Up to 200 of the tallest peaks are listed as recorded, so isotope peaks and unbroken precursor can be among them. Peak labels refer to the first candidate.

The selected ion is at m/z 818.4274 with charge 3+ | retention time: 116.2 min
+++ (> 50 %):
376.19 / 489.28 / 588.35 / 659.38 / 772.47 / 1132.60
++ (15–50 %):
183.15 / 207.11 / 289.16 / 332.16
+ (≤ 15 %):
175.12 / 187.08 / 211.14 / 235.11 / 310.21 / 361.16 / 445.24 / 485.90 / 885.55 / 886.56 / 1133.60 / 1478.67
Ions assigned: 175.12 y(1), 289.16 y(3), 376.19 y(4), 489.28 y(5), 588.35 y(6), 659.38 y(7), 772.47 y(8), 885.55 y(9), 1132.60 y(11), 235.11 b(2), 332.16 b(3), 445.24 b(4), 207.11 a(2), 183.15 int PI-28, 211.14 int PI, 310.21 int PIV, 1133.60 y(11) 13C
Proposed peptide: SFPIVGYQNDTVSC[Carbamidomethyl]LLAVLSGGR, fairly confident
Mass error: +7.5 ppm; Share of listed intensity explained: 94%; Observed mass: 2452.260 Da; Order taken from the database: S1-F2, V5-V12, S13-C14

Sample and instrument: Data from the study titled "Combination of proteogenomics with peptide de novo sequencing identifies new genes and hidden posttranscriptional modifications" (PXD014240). Sample from Sordaria macrospora. Recorded for this sample: strain: R19027 (wild type); genotype: wild type; genome: PRJNA391581; material: mycelium; time: 7 days; medium: BMM liquid medium; method: trypsin digestion, pH 8. Digested with trypsin.